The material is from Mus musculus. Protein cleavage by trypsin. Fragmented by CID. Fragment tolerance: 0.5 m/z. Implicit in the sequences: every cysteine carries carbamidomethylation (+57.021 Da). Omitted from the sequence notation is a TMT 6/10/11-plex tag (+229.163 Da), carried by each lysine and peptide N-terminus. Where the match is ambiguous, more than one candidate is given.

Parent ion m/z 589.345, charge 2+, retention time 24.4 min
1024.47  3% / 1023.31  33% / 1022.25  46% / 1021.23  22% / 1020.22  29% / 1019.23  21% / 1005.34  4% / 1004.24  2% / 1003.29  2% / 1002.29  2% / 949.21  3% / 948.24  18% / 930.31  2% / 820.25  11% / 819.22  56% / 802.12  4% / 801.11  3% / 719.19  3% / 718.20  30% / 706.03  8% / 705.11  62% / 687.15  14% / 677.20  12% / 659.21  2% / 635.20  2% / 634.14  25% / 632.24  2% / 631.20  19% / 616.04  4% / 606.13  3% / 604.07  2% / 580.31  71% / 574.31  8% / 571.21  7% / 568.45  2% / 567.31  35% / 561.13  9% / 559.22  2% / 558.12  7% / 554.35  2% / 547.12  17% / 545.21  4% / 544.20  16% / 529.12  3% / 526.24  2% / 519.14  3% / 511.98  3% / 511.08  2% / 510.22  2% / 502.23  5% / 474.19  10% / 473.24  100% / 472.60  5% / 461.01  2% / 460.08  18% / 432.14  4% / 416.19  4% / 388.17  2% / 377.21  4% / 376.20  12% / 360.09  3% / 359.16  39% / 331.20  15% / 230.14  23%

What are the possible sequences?
ETSSAPK (prob. 99%)

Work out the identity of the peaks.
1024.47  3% [?] / 1023.31  33% [?] / 1022.25  46% [?] / 1021.23  22% [?] / 1020.22  29% [?] / 1019.23  21% [?] / 1005.34  4% [?] / 1004.24  2% [?] / 1003.29  2% [?] / 1002.29  2% [?] / 949.21  3% [?] / 948.24  18% [?] / 930.31  2% [?] / 820.25  11% [y6 M+1] / 819.22  56% [y6] / 802.12  4% [?] / 801.11  3% [?] / 719.19  3% [y5 M+1] / 718.20  30% [y5] / 706.03  8% [b5 M+1] / 705.11  62% [b5] / 687.15  14% [b5-H2O] / 677.20  12% [a5] / 659.21  2% [?] / 635.20  2% [b4 M+1] / 634.14  25% [b4] / 632.24  2% [y4 M+1] / 631.20  19% [y4] / 616.04  4% [b4-H2O] / 606.13  3% [a4] / 604.07  2% [?] / 580.31  71% [precursor-H2O++] / 574.31  8% [?] / 571.21  7% [?] / 568.45  2% [?] / 567.31  35% [?] / 561.13  9% [?] / 559.22  2% [?] / 558.12  7% [?] / 554.35  2% [?] / 547.12  17% [b3] / 545.21  4% [y3 M+1] / 544.20  16% [y3] / 529.12  3% [b3-H2O] / 526.24  2% [?] / 519.14  3% [a3] / 511.98  3% [?] / 511.08  2% [?] / 510.22  2% [?] / 502.23  5% [?] / 474.19  10% [y2 M+1] / 473.24  100% [y2] / 472.60  5% [?] / 461.01  2% [b2 M+1] / 460.08  18% [b2] / 432.14  4% [a2] / 416.19  4% [?] / 388.17  2% [?] / 377.21  4% [y1 M+1] / 376.20  12% [y1] / 360.09  3% [b1 M+1] / 359.16  39% [b1] / 331.20  15% [a1] / 230.14  23% [?]

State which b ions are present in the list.
b1, b2, b3, b4 and b5.

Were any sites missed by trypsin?
None were missed.